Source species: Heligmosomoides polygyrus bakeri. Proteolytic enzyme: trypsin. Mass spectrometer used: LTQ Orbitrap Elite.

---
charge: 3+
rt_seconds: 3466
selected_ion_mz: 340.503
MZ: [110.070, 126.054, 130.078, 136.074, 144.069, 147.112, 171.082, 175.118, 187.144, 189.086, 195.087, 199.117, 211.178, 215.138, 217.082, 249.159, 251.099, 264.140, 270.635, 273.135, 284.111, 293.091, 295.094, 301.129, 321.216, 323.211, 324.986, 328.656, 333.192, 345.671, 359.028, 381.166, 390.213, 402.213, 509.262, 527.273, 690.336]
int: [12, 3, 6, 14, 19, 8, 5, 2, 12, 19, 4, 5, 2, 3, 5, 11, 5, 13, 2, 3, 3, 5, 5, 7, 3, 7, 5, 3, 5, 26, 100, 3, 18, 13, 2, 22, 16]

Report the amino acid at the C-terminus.
Lysine [K].

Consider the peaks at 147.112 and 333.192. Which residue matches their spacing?
The difference is 186.080, which corresponds to tryptophan (W), residue mass 186.079.

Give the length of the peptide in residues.
A total of 8 residues.

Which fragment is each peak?
- y1, 147.11
- y2, 333.19
- y3, 390.21
- y4, 527.27
- y4++, 264.14
- y5, 690.34
- y5++, 345.67
- y6++, 402.21
- b2, 217.08
- y4-H2O, 509.26
- a2, 189.09
- internal TL-CO, 187.14
- internal HG, 195.09
- internal TL, 215.14
- internal YH-CO, 273.14
- internal YH, 301.13
- internal HGW, 381.17
- imm(H), 110.07
- imm(Y), 136.07

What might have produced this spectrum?
1. DTLYHGWK [0.99]

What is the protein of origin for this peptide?
FABP domain-containing protein (HPBE_LOCUS7581, A0A183FKC6), residues 89 to 96.

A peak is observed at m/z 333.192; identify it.
mz=333.192; ion=y2; description=the last 2 residues (WK), charge 1+

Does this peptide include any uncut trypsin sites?
Zero missed sites.